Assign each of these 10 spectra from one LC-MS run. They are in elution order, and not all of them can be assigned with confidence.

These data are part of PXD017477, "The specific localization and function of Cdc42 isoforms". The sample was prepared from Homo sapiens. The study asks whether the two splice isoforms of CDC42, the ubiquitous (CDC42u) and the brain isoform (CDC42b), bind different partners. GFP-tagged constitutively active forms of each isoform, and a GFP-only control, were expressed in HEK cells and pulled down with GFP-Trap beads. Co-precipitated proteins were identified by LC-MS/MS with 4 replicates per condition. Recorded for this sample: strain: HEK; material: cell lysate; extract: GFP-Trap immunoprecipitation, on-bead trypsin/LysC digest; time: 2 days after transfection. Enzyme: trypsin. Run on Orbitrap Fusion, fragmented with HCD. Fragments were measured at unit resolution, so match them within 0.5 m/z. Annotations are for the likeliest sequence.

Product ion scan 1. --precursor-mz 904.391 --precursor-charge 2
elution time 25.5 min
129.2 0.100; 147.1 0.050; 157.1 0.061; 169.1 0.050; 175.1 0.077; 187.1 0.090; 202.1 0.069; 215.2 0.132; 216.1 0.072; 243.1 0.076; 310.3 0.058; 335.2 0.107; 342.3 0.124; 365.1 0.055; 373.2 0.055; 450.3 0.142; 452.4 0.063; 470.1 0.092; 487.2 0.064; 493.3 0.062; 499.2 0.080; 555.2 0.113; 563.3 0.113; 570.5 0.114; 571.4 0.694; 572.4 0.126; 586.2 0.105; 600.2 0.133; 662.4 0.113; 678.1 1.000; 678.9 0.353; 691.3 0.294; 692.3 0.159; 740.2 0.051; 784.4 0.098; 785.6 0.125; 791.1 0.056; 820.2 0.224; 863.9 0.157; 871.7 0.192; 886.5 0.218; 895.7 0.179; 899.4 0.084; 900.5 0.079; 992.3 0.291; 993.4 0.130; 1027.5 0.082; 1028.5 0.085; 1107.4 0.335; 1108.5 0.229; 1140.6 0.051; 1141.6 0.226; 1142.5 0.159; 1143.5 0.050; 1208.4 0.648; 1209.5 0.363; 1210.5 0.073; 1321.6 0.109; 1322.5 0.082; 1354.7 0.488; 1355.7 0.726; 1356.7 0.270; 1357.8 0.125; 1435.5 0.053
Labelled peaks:
m/z 129.2: a2
m/z 175.1: y1
m/z 365.1: y3
m/z 373.2: b4
m/z 470.1: b5-NH3
m/z 487.2: b5
m/z 493.3: y4
m/z 600.2: b6
m/z 691.3: y6
m/z 692.3: y6 isotope
m/z 820.2: y7
m/z 992.3: y9
m/z 993.4: y9 isotope
m/z 1107.4: y10
m/z 1108.5: y10 isotope
m/z 1208.4: y11
m/z 1209.5: y11 isotope
m/z 1321.6: y12
m/z 1322.5: y12 isotope
m/z 1435.5: y13
Match: VGESNLTN[+0.9840]GDEPTQCSR
Match confidence: probable
Taxon: Homo sapiens
Precursor neutral mass: 1806.767 Da

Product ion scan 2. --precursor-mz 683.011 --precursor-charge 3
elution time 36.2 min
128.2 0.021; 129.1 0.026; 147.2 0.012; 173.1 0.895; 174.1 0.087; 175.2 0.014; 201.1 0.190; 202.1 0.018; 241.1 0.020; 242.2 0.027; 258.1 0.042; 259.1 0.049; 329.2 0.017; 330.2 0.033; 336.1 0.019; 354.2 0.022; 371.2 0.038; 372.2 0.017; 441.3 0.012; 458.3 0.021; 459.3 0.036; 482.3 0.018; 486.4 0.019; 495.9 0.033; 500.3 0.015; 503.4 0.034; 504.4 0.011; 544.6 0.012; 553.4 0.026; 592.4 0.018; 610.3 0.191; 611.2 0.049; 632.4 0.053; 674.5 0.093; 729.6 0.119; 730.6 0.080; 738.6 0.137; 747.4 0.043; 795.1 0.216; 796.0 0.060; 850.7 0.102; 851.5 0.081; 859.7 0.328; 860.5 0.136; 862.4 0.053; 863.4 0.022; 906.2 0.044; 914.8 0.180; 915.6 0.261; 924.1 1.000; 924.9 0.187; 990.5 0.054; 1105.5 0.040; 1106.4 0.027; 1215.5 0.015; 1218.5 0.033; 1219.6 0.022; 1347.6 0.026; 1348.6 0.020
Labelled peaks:
m/z 129.1: y1-H2O
m/z 147.2: y1
m/z 173.1: a2
m/z 201.1: b2
m/z 330.2: b3
m/z 459.3: b4
m/z 495.9: y8++
m/z 503.4: y4
m/z 504.4: y4 isotope
m/z 553.4: y9++
m/z 610.3: y10++ or y15-H2O+++
m/z 632.4: y5
m/z 674.5: y11++
m/z 729.6: y12-H2O++
m/z 738.6: y12++
m/z 747.4: y6
m/z 795.1: y13++
m/z 850.7: y14-H2O++
m/z 859.7: y14++
m/z 862.4: y7
m/z 863.4: y7 isotope
m/z 914.8: y15-H2O++
m/z 924.1: y15++
m/z 990.5: y8
m/z 1105.5: y9
m/z 1106.4: y9 isotope
m/z 1218.5: y10
m/z 1219.6: y10 isotope
m/z 1347.6: y11
m/z 1348.6: y11 isotope
Match: SIQ(deam)EIQELDKDDESLRK
Match confidence: possible
Alternative assignments: SIQEIQ(deam)ELDKDDESLRK, unlikely
The site of the modification is ambiguous.
Taxon: Homo sapiens
Precursor neutral mass: 2046.011 Da

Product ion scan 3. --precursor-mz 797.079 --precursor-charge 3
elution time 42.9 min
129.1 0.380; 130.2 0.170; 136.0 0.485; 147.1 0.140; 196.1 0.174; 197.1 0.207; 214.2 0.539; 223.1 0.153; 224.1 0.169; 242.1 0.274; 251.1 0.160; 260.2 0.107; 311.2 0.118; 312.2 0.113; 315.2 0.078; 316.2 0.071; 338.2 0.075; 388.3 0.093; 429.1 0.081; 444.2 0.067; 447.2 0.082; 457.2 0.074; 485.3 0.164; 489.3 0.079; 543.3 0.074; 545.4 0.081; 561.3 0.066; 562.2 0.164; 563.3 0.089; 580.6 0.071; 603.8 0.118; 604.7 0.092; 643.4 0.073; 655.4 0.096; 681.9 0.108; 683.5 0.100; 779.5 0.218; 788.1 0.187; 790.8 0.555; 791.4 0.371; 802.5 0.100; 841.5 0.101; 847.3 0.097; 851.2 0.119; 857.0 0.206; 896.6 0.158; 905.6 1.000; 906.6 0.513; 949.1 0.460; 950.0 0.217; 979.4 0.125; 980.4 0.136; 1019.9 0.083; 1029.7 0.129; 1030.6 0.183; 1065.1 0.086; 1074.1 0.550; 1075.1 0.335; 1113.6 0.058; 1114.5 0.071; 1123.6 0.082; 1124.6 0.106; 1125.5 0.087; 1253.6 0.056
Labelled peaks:
m/z 129.1: y1-H2O
m/z 136.0: Y immonium
m/z 147.1: y1
m/z 214.2: a2
m/z 224.1: b2-H2O
m/z 242.1: b2
m/z 260.2: y2
m/z 311.2: b3-H2O
m/z 388.3: y3
m/z 489.3: y4
m/z 561.3: b5-H2O
m/z 562.2: b5-NH3
m/z 790.8: parent-H2O+++
m/z 841.5: y7-H2O
m/z 857.0: y15++
m/z 896.6: y16-H2O++
m/z 905.6: y16++
m/z 949.1: y17++
m/z 1030.6: y18++
m/z 1065.1: b19++ or y19-H2O++
m/z 1074.1: y19++
m/z 1124.6: y9
m/z 1125.5: y9 isotope
m/z 1253.6: y10
Match: QISYSPGVCSIEHQQEITKLK via the M+1 peak
Match confidence: probable
Taxon: Homo sapiens
Precursor neutral mass: 2388.215 Da (M+1 peak)

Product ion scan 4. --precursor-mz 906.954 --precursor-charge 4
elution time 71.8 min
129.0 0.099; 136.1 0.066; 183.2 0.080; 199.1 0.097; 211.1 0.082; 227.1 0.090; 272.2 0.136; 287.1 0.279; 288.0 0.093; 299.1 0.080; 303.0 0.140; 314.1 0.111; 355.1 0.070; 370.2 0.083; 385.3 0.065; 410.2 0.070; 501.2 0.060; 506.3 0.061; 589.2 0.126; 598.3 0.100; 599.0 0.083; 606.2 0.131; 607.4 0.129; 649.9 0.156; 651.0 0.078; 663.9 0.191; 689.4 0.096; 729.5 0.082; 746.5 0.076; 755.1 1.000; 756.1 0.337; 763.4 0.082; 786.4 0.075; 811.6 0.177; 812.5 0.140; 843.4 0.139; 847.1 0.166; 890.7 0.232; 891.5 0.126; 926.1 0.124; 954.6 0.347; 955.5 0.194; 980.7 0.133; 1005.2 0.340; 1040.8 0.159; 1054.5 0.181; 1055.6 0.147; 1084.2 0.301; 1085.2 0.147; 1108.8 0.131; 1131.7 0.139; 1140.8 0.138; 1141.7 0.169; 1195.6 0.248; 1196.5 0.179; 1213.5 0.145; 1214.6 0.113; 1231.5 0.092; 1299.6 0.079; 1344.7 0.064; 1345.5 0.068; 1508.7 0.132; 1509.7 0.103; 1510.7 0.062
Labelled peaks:
m/z 272.2: y2
m/z 385.3: y3
m/z 506.3: y9++
m/z 589.2: b6-NH3
m/z 598.3: y11++
m/z 606.2: b6
m/z 649.9: y12++
m/z 729.5: b15++ or y6-NH3
m/z 746.5: y6
m/z 755.1: y14++
m/z 786.4: b8-H2O
m/z 811.6: y15++
m/z 843.4: y7
m/z 847.1: y16++
m/z 890.7: y17++
m/z 926.1: y18++
m/z 954.6: y19++
m/z 1005.2: y20++
m/z 1040.8: y21++
m/z 1084.2: y22++
m/z 1131.7: y23-H2O++ or y35+++
m/z 1140.8: y23++
m/z 1195.6: y11
m/z 1196.5: y11 isotope
m/z 1213.5: b13-H2O
m/z 1214.6: b13-H2O isotope
m/z 1231.5: b13
m/z 1344.7: b14
m/z 1508.7: y14
Match: TMSDGNPTPTGATIISATGASALPLCPSPAPHSHLPR via the M+1 peak
Match confidence: probable
Taxon: Homo sapiens
Precursor neutral mass: 3623.787 Da (M+1 peak)

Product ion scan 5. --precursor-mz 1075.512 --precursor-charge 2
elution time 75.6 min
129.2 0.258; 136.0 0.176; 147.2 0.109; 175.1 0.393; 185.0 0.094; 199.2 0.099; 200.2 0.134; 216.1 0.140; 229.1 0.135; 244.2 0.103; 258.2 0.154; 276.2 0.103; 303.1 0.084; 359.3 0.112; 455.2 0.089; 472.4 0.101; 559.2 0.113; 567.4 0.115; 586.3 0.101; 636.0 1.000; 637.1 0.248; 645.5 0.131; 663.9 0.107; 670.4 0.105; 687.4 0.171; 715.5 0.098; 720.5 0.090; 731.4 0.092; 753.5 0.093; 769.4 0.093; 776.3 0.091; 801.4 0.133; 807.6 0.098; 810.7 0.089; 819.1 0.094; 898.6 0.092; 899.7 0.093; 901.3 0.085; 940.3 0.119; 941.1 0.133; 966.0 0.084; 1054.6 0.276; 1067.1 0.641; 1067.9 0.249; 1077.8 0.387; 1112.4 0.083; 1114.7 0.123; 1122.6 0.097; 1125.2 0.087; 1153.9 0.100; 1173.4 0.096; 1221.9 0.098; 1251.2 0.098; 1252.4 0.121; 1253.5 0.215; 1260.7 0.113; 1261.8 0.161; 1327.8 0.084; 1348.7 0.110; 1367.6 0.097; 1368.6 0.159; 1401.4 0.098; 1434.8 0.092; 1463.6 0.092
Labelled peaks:
m/z 175.1: y1
m/z 185.0: b2-NH3
m/z 229.1: y2-NH3
m/z 359.3: y3
m/z 472.4: y4
m/z 559.2: y5
m/z 636.0: y11++
m/z 670.4: y6-NH3
m/z 687.4: y6
m/z 801.4: y14++
m/z 899.7: y8
m/z 1114.7: y10
m/z 1463.6: b13
Match: SNCM[+15.9949]D[-18.0106]CLDRTNVIQSLLAR
Match confidence: unlikely
Precursor neutral mass: 2149.009 Da

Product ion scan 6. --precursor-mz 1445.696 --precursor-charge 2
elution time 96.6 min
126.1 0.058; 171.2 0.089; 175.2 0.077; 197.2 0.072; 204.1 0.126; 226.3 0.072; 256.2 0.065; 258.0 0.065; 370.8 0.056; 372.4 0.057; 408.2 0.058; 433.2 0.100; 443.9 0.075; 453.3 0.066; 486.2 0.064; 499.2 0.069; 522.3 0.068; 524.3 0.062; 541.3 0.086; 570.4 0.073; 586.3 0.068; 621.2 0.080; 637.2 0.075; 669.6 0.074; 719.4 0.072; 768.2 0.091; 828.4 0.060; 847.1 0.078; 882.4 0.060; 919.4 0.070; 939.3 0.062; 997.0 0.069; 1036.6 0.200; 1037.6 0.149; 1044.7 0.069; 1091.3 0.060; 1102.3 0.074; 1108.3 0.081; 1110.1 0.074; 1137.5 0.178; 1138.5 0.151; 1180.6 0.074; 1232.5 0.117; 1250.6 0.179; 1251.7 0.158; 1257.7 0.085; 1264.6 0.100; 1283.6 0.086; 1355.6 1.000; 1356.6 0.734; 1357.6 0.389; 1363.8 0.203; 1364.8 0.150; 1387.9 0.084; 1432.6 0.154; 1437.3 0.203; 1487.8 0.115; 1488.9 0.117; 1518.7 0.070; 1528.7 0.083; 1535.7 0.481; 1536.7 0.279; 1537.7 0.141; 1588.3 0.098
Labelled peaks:
m/z 175.2: y1
m/z 256.2: b3
m/z 486.2: y5-NH3
m/z 524.3: b6-NH3
m/z 541.3: b6
m/z 768.2: b9-H2O or b16++
m/z 882.4: b10-NH3
m/z 1036.6: b11
m/z 1037.6: b11 isotope
m/z 1137.5: b12 or y11-H2O
m/z 1232.5: b13-H2O
m/z 1250.6: b13
m/z 1251.7: b13 isotope
m/z 1355.6: y13
m/z 1356.6: y13 isotope
m/z 1363.8: b14
m/z 1364.8: b14 isotope
m/z 1518.7: b16-NH3
m/z 1535.7: b16
m/z 1536.7: b16 isotope
Match: ALAEGVSASLHTLLGDPCPM[+15.9949]LES[-18.0106]PGAPCR
Match confidence: unlikely
Alternative assignments: ALAEGVSASLHTLLGDPCPM[+15.9949]LE[-18.0106]SPGAPCR, unlikely
The site of the modification is ambiguous.
Precursor neutral mass: 2889.377 Da

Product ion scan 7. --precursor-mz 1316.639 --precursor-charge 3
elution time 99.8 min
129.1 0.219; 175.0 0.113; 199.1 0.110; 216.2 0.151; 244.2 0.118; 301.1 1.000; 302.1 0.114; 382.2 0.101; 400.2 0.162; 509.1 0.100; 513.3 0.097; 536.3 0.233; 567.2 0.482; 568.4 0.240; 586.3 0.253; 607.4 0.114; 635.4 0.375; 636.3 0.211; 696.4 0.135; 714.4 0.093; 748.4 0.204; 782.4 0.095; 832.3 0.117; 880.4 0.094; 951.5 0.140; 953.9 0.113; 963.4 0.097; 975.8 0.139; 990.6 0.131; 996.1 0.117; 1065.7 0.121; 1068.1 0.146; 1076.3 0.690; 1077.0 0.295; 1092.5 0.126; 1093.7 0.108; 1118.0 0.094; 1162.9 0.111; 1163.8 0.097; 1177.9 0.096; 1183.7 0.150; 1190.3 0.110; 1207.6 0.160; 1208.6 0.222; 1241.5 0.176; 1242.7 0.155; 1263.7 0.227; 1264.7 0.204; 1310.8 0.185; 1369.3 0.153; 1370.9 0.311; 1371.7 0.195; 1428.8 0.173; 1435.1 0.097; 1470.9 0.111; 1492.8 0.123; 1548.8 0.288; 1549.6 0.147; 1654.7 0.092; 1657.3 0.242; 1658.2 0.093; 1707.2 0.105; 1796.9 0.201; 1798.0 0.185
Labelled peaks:
m/z 129.1: y1-H2O
m/z 301.1: y3
m/z 382.2: y4-H2O or b4-NH3
m/z 400.2: y4
m/z 513.3: y5
m/z 536.3: b5
m/z 635.4: b6
m/z 748.4: b7
m/z 963.4: b9
m/z 1068.1: b18-H2O++
m/z 1092.5: b10
m/z 1207.6: b11
m/z 1208.6: y12
m/z 1370.9: y24++
m/z 1492.8: y26++
m/z 1548.8: b26++
Match: GDILHVISQEDPNWWQAYREGDEDNQPLAGLVPGK via the M+1 peak
Match confidence: possible
Alternative assignments: GDILHVISQEDPN(deam)WWQAYREGDEDNQPLAGLVPGK, unlikely; GDILHVISQEDPNWWQ(deam)AYREGDEDNQPLAGLVPGK, unlikely
Taxon: Homo sapiens
Precursor neutral mass: 3946.895 Da (M+1 peak)

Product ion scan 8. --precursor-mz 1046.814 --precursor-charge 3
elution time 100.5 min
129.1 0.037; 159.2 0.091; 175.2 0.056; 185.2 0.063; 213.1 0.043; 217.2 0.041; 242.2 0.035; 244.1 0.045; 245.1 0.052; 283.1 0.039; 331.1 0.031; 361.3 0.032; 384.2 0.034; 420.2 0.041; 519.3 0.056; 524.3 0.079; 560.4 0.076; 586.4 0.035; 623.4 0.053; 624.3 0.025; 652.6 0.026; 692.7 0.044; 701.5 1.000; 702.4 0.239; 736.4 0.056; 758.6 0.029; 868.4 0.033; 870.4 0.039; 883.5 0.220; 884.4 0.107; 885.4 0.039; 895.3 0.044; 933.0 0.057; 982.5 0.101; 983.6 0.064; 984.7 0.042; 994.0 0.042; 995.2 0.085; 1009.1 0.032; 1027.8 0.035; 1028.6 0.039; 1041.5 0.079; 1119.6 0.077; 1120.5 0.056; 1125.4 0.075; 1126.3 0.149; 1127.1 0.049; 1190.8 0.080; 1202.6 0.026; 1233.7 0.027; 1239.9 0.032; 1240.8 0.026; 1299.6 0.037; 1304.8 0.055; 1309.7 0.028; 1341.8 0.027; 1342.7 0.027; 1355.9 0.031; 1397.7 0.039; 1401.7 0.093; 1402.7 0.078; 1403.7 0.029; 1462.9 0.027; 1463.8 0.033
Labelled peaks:
m/z 159.2: W immonium
m/z 175.2: y1
m/z 361.3: y3
m/z 524.3: y4
m/z 623.4: y5
m/z 701.5: y12++
m/z 736.4: y6
m/z 883.5: y7
m/z 884.4: y7 isotope
m/z 982.5: y8
m/z 983.6: y8 isotope
m/z 1119.6: y9
m/z 1120.5: y9 isotope
m/z 1202.6: b10
m/z 1299.6: b11
m/z 1401.7: y12
m/z 1402.7: y12 isotope
Match: WCQLM[+15.9949]LVD[-18.0106]QSPGCYDPGQHVFLVYGER
Match confidence: unlikely
Alternative assignments: WCQLM[+15.9949]LVDQS[-18.0106]PGCYDPGQHVFLVYGER, unlikely; WCQLM[+15.9949]LVDQSPGCYD[-18.0106]PGQHVFLVYGER, unlikely
The site of the modification is ambiguous.
Precursor neutral mass: 3137.420 Da

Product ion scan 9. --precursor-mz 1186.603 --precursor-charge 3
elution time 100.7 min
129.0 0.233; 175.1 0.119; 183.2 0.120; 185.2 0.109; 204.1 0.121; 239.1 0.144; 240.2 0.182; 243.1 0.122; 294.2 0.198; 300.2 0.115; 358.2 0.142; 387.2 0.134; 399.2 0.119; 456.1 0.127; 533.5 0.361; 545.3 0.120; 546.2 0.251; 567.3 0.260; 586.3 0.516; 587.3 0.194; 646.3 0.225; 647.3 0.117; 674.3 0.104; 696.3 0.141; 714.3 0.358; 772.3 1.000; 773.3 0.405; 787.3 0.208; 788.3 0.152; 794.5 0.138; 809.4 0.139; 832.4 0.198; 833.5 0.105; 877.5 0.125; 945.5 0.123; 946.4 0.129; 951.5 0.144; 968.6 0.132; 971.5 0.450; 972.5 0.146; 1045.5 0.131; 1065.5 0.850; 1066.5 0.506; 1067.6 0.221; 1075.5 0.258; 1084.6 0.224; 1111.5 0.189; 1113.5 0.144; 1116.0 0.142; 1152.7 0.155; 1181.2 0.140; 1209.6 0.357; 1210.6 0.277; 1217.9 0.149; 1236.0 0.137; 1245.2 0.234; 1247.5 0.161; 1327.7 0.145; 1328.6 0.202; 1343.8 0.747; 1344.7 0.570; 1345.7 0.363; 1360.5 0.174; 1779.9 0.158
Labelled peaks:
m/z 129.0: y1-H2O
m/z 204.1: y2
m/z 300.2: y3-NH3
m/z 533.5: y10++
m/z 546.2: y5
m/z 646.3: b6
m/z 647.3: b6 isotope
m/z 772.3: y7
m/z 773.3: y7 isotope
m/z 794.5: b15++
m/z 968.6: y9
m/z 971.5: y28+++
m/z 1045.5: b20-NH3++ or b20-H2O++
m/z 1065.5: y10
m/z 1066.5: y10 isotope
m/z 1152.7: y11
m/z 1209.6: y12
m/z 1210.6: y12 isotope
m/z 1343.8: b26++
Match: SICVDQNKPLFITAGLDSFGQIGSPPVPENDIGK via the M+1 peak
Match confidence: likely
Alternative assignments: SICVDQNKPLFITAGLDSFGQ[+0.9840]IGSPPVPENDIGK, unlikely
Precursor neutral mass: 3556.787 Da (M+1 peak)

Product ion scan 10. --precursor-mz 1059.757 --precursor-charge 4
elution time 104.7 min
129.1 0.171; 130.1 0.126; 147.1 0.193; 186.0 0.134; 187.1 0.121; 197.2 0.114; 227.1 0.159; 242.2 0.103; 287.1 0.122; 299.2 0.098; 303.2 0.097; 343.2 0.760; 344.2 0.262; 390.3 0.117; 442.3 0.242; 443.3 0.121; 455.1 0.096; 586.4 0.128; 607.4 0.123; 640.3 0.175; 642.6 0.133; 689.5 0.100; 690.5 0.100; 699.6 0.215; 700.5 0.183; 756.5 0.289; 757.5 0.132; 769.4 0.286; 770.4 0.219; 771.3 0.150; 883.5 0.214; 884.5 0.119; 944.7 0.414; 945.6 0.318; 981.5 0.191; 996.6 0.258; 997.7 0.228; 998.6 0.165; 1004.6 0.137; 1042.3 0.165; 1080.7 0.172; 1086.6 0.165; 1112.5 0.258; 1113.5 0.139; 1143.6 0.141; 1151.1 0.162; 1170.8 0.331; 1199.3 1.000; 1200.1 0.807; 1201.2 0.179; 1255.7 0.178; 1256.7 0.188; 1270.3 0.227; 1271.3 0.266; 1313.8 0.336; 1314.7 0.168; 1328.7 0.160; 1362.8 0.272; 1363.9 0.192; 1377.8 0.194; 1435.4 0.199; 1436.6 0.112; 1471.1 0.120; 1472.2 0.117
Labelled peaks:
m/z 129.1: a1
m/z 242.2: a2
m/z 299.2: a3
m/z 303.2: y2
m/z 607.4: b11++
m/z 640.3: b6
m/z 756.5: b14++
m/z 769.4: b7
m/z 981.5: b9
m/z 1004.6: y16++
m/z 1042.3: y8
m/z 1112.5: b10
m/z 1113.5: b10 isotope
m/z 1143.6: y9
m/z 1199.3: y19++ or y30+++
m/z 1255.7: y20++
m/z 1256.7: y10
m/z 1362.8: y22++
Match: RLGALEEPDMTGQLVDLPEYYSWGEELTETQHMIQR via the M+1 peak
Match confidence: probable
Matched intensity: 30%
Taxon: Homo sapiens
Precursor neutral mass: 4234.999 Da (M+1 peak)